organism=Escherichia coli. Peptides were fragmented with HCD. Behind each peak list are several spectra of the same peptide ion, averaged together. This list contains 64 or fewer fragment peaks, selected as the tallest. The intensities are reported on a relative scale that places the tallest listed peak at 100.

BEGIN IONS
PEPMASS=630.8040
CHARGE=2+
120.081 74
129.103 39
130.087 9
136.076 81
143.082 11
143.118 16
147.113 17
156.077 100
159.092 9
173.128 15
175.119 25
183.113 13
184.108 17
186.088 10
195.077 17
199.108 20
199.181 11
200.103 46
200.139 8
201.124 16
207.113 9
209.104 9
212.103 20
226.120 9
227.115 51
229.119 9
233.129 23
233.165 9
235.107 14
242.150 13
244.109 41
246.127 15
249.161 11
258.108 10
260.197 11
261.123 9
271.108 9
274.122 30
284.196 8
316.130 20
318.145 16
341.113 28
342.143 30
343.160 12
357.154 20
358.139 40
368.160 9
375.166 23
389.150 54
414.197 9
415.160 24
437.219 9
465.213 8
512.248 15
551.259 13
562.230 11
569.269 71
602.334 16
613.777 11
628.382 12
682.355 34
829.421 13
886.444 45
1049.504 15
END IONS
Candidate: NPYGFIGGIDAH
Posterior probability: 99%
Modifications: none
Elemental formula: C58H81N15O17
Calculated mass: 1259.5935 Da
Cleavages seen: 9 of 11
Protein's organism: Escherichia coli
Residues the ladder does not order: N1-P2, G8-I9
Peak identities:
y1+ 156.077
y2+ 227.115
y3+ 342.143
y5+ 512.248
y6+ 569.269
y7+ 682.355
y8+ 829.421
y9+ 886.444
y10+ 1049.504
b2+ 212.103
b3+ 375.166
y2-H2O+ 209.104
y4-H2O+ 437.219
y6-H2O+ 551.259
b2-NH3+ 195.077
b3-H2O+ 357.154
b3-NH3+ 358.139
b4-NH3+ 415.160
b5-NH3+ 562.230
a2+ 184.108
internal-ID-CO 201.124
internal-ID 229.119
internal-PY-CO 233.129
internal-PY 261.123
internal-PYG 318.145
internal-GGID 343.160
internal-YGF 368.160
internal-PYGF 465.213
immonium F 120.081
immonium Y 136.076